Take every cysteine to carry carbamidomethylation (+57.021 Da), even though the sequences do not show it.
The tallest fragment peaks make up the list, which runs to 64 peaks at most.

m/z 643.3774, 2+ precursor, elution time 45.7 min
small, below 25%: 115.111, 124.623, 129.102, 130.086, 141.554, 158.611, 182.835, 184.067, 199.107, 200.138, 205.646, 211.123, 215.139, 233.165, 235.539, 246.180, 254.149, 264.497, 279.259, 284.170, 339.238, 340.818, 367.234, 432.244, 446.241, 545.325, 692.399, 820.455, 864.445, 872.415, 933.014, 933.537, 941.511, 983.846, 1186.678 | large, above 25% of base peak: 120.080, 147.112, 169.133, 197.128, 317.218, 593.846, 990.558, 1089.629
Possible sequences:
  VPVGLQFIN[Deamidated]AVK | 99%
Modified residues: deamidation on N9; Molecular formula: C61H100N14O16; Mass error: -3.1 ppm; Bonds covered: 11 of 11; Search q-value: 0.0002; From protein: Elongation factor G (fusA, A5FMY3); Stretches of unproven order: none
Fragment annotation:
mz,ion
147.112,y1
246.180,y2
317.218,y3
432.244,y4
545.325,y5
692.399,y6
820.455,y7
933.537,y8
990.558,y9
1089.629,y10
1186.678,y11
593.846,y11(2+)
197.128,b2
129.102,y1-18
130.086,y1-17
169.133,a2
254.149,int(PVG)
367.234,int(PVGL)
446.241,int(GLQF)
120.080,F immonium

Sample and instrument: The sample comes from Flavobacterium johnsoniae UW101. Experimental condition: strain: UW101; extract: SDS-PAGE gel bands, trypsin digest. The peptides come from proteins digested with trypsin. The spectra were recorded on Orbitrap Fusion Lumos.